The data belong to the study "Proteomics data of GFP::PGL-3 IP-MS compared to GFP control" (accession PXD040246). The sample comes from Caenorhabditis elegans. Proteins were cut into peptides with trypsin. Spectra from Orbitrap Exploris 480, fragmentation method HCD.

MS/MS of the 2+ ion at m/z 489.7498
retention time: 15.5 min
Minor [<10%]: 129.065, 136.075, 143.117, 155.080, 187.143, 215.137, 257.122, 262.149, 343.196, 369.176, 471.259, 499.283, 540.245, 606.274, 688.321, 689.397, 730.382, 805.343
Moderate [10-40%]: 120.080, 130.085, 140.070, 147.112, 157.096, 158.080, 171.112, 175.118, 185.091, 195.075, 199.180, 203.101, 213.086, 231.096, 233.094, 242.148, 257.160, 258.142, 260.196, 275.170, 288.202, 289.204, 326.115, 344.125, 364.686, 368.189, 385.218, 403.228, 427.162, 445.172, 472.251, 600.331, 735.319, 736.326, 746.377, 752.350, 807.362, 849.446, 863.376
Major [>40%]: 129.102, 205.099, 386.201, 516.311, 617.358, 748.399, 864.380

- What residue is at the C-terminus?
  Lysine, written K.

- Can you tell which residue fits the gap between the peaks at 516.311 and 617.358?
  Gap: 101.047 | Match: threonine (T) | Residue mass: 101.048

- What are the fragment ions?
  147.112 (y1+), 275.170 (y2+), 403.228 (y3+), 516.311 (y4+), 617.358 (y5+), 748.399 (y6+), 849.446 (y7+), 231.096 (b2+), 129.102 (y1-H2O+), 130.085 (y1-NH3+), 257.160 (y2-H2O+), 258.142 (y2-NH3+), 385.218 (y3-H2O+), 386.201 (y3-NH3+), 499.283 (y4-NH3+), 600.331 (y5-NH3+), 730.382 (y6-H2O+), 213.086 (b2-H2O+), 344.125 (b3-H2O+), 445.172 (b4-H2O+), 203.101 (a2+), 343.196 (int. TLQ)

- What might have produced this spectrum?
  ETMTLQQK
How sure: confident